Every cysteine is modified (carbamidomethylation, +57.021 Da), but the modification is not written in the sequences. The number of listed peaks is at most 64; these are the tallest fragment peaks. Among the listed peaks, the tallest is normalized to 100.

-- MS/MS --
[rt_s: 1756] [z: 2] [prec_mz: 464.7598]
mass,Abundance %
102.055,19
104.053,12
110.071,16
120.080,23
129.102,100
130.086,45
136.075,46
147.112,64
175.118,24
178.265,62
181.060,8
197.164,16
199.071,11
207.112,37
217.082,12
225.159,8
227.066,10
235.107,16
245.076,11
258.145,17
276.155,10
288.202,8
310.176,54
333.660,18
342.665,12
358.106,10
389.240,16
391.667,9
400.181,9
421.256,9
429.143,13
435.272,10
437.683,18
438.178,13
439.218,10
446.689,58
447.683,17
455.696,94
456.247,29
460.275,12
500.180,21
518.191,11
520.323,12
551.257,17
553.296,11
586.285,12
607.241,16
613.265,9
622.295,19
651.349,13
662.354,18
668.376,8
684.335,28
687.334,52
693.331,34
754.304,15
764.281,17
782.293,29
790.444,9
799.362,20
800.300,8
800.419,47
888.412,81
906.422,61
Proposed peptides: {"KLTFEYK": "99%"}
Modified residues: none
Molecular formula: C45H69N9O12
Precursor mass error: -1.6 ppm
Matched intensity: 33%
Backbone bonds with an ion: 6 of 6
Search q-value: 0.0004
Stretches of unproven order: none
Ion assignments:
* 102.055 = E immonium
* 120.080 = F immonium
* 129.102 = y1-H2O
* 130.086 = y1-NH3
* 136.075 = Y immonium
* 147.112 = y1
* 225.159 = b2-NH3
* 310.176 = y2
* 439.218 = y3
* 456.247 = precursor-NH3²⁺
* 586.285 = y4
* 687.334 = y5
* 800.419 = y6

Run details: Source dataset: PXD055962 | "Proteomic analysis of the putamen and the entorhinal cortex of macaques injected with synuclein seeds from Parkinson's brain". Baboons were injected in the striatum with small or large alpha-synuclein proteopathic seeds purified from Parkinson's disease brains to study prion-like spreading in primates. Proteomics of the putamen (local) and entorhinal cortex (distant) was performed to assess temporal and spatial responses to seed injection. Recorded for this sample: organism: Papio (baboon). Protein cleavage by trypsin. Data were collected with HCD fragmentation on Orbitrap Fusion Lumos.